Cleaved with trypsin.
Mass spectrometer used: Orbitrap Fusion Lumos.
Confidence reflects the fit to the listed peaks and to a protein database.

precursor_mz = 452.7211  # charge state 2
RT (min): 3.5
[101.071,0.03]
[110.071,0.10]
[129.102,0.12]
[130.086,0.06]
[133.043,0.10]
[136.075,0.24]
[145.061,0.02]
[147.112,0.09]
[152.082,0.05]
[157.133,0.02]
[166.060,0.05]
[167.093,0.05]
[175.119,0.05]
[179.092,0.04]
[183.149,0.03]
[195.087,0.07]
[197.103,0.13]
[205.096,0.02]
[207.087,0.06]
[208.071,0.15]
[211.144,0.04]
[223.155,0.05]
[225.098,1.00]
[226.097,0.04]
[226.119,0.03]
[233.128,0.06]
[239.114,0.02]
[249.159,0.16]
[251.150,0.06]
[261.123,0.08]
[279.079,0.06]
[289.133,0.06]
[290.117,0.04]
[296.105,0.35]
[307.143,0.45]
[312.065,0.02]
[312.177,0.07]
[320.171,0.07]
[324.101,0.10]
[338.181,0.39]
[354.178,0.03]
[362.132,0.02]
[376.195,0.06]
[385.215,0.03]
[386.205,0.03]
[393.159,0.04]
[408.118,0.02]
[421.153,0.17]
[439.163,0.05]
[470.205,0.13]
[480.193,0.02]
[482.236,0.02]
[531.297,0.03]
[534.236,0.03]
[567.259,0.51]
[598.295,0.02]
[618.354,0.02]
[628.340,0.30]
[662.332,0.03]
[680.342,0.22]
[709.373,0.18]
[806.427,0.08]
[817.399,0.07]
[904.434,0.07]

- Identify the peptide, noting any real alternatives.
  SHLPYC[+57.0215]K
Certainty: 99%

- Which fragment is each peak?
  {"147.112": "y(1)", "307.143": "y(2)", "470.205": "y(3)", "567.259": "y(4)", "680.342": "y(5)", "817.399": "y(6)", "225.098": "b(2)", "338.181": "b(3)", "598.295": "b(5)", "129.102": "y(1)-H2O", "130.086": "y(1)-NH3", "289.133": "y(2)-H2O", "290.117": "y(2)-NH3", "207.087": "b(2)-H2O", "320.171": "b(3)-H2O", "197.103": "a(2)", "904.434": "parent", "183.149": "int. LP-CO", "211.144": "int. LP", "223.155": "int. HL-CO", "233.128": "int. PY-CO", "251.150": "int. HL", "261.123": "int. PY", "296.105": "int. YC[+57.0215]-CO", "324.101": "int. YC[+57.0215]", "421.153": "int. PYC[+57.0215]", "534.236": "int. LPYC[+57.0215]", "110.071": "immonium H", "133.043": "immonium C(cam)", "136.075": "immonium Y"}

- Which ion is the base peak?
  m/z 225.098 is labelled b(2), which refers to the first 2 residues (SH), charge 1+.

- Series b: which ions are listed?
  b2, b3 and b5.

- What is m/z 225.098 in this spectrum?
  It is b(2) at m/z 225.098: the first 2 residues (SH), charge 1+.

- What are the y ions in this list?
  y1, y2, y3, y4, y5 and y6.